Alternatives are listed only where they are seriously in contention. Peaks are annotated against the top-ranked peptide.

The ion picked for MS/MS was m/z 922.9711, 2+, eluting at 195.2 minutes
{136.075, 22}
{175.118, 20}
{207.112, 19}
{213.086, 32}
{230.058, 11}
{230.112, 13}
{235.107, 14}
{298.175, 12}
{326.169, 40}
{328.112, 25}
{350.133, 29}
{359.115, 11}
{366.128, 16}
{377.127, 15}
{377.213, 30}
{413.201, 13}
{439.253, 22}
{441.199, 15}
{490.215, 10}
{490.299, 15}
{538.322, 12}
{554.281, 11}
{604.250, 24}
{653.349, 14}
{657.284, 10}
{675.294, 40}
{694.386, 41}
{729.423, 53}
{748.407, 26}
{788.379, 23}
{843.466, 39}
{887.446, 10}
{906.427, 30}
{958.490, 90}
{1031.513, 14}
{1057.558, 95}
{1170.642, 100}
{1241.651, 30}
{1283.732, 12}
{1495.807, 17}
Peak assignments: y1 at 175.118, a2 at 207.112, int(DP) at 213.086, b2 at 235.107, int(PDI) at 326.169, int(DPD) at 328.112, b3 at 350.133, y3 at 377.213, int(PDIL) at 439.253, int(DPDI) at 441.199, y4 at 490.299, int(PDILV) at 538.322, int(PDILVD) at 653.349, b6-H2O at 657.284, b6 at 675.294, y7 at 729.423, y14 2+ at 748.407, b7 at 788.379, y8 at 843.466, b8 at 887.446, y9 at 958.490, y10 at 1057.558, y11 at 1170.642, y12 at 1283.732, y14 at 1495.807
Candidate sequences:
* SFDPDILVDNPAAITTR (secure, 99%)
Modifications: none | Monoisotopic mass: 1843.9316 Da | Mass error: -2.1 ppm | Bond coverage: 11 of 16 | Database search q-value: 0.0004 | Order not fixed by the main ion series: S1-F2, P4-D5, P11-A13

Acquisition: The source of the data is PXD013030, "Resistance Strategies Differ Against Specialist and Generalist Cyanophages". Sample details: organism: Synechococcus; treatment: cyanophage infection. The digesting enzyme was trypsin. Instrument and fragmentation method: Q Exactive, HCD.